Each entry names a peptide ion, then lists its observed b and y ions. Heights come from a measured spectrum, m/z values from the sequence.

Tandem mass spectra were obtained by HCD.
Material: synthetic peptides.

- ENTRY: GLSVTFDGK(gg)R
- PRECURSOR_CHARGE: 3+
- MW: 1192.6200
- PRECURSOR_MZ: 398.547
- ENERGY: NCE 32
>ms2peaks
171.113 : 24 "b2+"
175.119 : 23 "y1+"
209.132 : 6 "y2++"
258.145 : 6 "b3+"
368.690 : 6 "y5++"
417.257 : 13 "y2+"
419.214 : 3 "y6++"
474.278 : 72 "y3+"
589.305 : 100 "y4+"
736.374 : 50 "y5+"
837.421 : 74 "y6+"

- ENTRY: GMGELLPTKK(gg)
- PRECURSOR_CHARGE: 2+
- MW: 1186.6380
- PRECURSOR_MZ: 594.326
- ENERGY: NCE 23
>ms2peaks
189.069 : 3 "b2+"
246.091 : 2 "b3+"
261.156 : 6 "y1+"
375.133 : 10 "b4+"
389.251 : 2 "y2+"
488.217 : 12 "b5+"
500.295 : 6 "y8++"
565.816 : 5 "y9++"
587.351 : 100 "y4+"
601.301 : 34 "b6+"
700.435 : 30 "y5+"
799.402 : 2 "b8+"
813.519 : 17 "y6+"
999.583 : 9 "y8+"

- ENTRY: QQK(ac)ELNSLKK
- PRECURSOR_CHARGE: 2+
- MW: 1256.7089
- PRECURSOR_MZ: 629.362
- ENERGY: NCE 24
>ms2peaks
147.113 : 58 "y1+"
257.124 : 38 "b2+"
275.208 : 48 "y2+"
427.230 : 16 "b3+"
475.324 : 14 "y4+"
501.303 : 18 "y8++"
556.309 : 13 "b9++"
589.367 : 33 "y5+"
702.451 : 49 "y6+"
831.493 : 80 "y7+"
1001.599 : 100 "y8+"

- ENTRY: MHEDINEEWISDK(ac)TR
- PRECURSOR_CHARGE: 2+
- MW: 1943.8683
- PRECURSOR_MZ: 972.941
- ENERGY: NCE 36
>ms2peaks
175.119 : 15 "y1+"
269.107 : 100 "b2+"
276.167 : 3 "y2+"
398.149 : 28 "b3+"
446.272 : 42 "y3+"
513.176 : 36 "b4+"
561.299 : 7 "y4+"
626.260 : 7 "b5+"
648.331 : 21 "y5+"
740.303 : 2 "b6+"
761.415 : 15 "y6+"
869.346 : 3 "b7+"
907.421 : 2 "y14++"
947.495 : 25 "y7+"
998.388 : 2 "b8+"
1076.537 : 22 "y8+"
1205.580 : 12 "y9+"
1319.623 : 31 "y10+"
1432.707 : 15 "y11+"
1547.734 : 16 "y12+"
1676.776 : 16 "y13+"

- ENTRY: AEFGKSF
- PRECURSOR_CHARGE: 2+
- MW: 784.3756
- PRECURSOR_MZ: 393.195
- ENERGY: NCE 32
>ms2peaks
166.086 : 23 "y1+"
201.087 : 100 "b2+"
253.118 : 30 "y2+"
293.155 : 10 "y5++"
381.213 : 45 "y3+"
438.235 : 97 "y4+"
585.303 : 58 "y5+"
714.346 : 4 "y6+"

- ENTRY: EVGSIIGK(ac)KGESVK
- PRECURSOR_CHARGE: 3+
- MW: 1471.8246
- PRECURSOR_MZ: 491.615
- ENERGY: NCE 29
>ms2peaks
147.113 : 8 "y1+"
229.118 : 3 "b2+"
246.181 : 1 "y2+"
324.190 : 2 "y6++"
333.213 : 3 "y3+"
409.243 : 4 "y7++"
437.753 : 45 "y8++"
494.295 : 70 "y9++"
519.277 : 9 "y5+"
550.837 : 33 "y10++"
594.353 : 11 "y11++"
622.864 : 100 "y12++"
647.372 : 9 "y6+"
672.398 : 4 "y13++"
817.478 : 2 "y7+"
874.499 : 21 "y8+"
987.583 : 7 "y9+"

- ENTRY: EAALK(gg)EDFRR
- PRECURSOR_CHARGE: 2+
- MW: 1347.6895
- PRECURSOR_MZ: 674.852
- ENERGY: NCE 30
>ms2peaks
175.119 : 75 "y1+"
201.087 : 24 "b2+"
272.124 : 42 "b3+"
385.208 : 7 "b4+"
478.288 : 79 "y3+"
482.752 : 16 "y6++"
539.294 : 29 "y7++"
574.812 : 45 "y8++"
593.315 : 23 "y4+"
610.331 : 100 "y9++"
627.346 : 14 "b5+"
722.358 : 15 "y5+"
871.416 : 34 "b7+"
1174.585 : 37 "b9+"

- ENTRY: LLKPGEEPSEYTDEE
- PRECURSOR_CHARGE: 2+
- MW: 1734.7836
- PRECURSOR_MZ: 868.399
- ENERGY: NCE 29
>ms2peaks
148.060 : 47 "y1+"
227.175 : 40 "b2+"
277.103 : 51 "y2+"
355.270 : 24 "b3+"
392.130 : 46 "y3+"
452.323 : 6 "b4+"
493.178 : 52 "y4+"
638.387 : 37 "b6+"
656.241 : 33 "y5+"
672.838 : 7 "b12++"
730.351 : 37 "b13++"
767.430 : 77 "b7+"
794.872 : 15 "b14++"
951.515 : 19 "b9+"
969.368 : 69 "y8+"
1080.557 : 69 "b10+"
1098.411 : 14 "y9+"
1243.620 : 66 "b11+"
1344.668 : 42 "b12+"
1381.528 : 100 "y12+"
1459.695 : 42 "b13+"
1509.623 : 25 "y13+"

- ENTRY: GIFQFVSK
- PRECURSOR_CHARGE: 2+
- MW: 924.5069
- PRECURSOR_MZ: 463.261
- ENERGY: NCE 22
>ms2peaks
147.113 : 2 "y1+"
171.113 : 26 "b2+"
234.145 : 8 "y2+"
318.181 : 4 "b3+"
333.213 : 3 "y3+"
378.208 : 51 "y6++"
434.750 : 3 "y7++"
446.240 : 1 "b4+"
480.282 : 13 "y4+"
593.308 : 1 "b5+"
608.340 : 17 "y5+"
692.377 : 2 "b6+"
755.409 : 100 "y6+"
779.409 : 1 "b7+"

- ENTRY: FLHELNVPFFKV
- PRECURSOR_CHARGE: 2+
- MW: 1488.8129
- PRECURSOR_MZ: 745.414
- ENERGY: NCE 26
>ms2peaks
246.181 : 28 "y2+"
261.160 : 4 "b2+"
393.250 : 13 "y3+"
398.219 : 22 "b3+"
475.758 : 4 "b8++"
527.261 : 18 "b4+"
549.293 : 5 "b9++"
615.338 : 100 "y10++"
637.371 : 48 "y5+"
640.345 : 12 "b5+"
671.880 : 8 "y11++"
686.874 : 5 "b11++"
754.388 : 13 "b6+"
850.482 : 10 "y7+"
853.457 : 60 "b7+"
950.509 : 3 "b8+"
963.566 : 21 "y8+"
1092.609 : 27 "y9+"
1097.578 : 24 "b9+"
1229.668 : 13 "y10+"
1244.646 : 30 "b10+"